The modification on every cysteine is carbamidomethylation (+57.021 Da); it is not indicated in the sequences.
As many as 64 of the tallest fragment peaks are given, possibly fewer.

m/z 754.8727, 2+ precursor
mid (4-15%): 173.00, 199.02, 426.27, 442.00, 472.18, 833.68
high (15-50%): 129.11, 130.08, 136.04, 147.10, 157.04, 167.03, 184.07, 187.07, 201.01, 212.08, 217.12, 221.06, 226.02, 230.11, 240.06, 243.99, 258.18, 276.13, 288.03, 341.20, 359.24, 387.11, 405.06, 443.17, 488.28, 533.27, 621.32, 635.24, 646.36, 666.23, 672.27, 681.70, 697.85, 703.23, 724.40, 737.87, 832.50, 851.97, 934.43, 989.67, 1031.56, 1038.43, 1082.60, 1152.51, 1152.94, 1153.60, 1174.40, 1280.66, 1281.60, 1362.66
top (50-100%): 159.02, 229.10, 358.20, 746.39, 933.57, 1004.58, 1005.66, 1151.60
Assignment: NNEFATWLKEEK
Conf.: 99%
PTMs: none; Elemental formula: C68H101N17O22; Precursor mass error: +0.1 ppm; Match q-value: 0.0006; Residues the ladder does not order: none
What each peak is:
229.10: b2
358.20: b3
1151.60: y9
1004.58: y8
159.02: imm W
1005.66: y8 M+1
933.57: y7
129.11: y1-H2O
147.10: y1
832.50: y6
212.08: b2-NH3
1280.66: y10
341.20: b3-NH3
646.36: y5
1152.51: y9 M+1
258.18: y2-H2O
276.13: y2
697.85: y11^2
533.27: y4
1281.60: y10 M+1
488.28: b4-NH3
201.01: a2
934.43: y7 M+1
1362.66: b11
405.06: y3
359.24: b3 M+1
833.68: y6 M+1

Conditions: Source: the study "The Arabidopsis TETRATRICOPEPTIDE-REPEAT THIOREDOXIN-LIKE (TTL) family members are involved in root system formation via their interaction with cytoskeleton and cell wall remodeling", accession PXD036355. Sample: Arabidopsis thaliana. Sample conditions: material: seedlings (2-week-old); extract: anti-GFP immunoprecipitate. Protein cleavage by trypsin. For these measurements the instrument was Orbitrap Fusion. Fragment masses are of low resolution, good to about 0.5 m/z.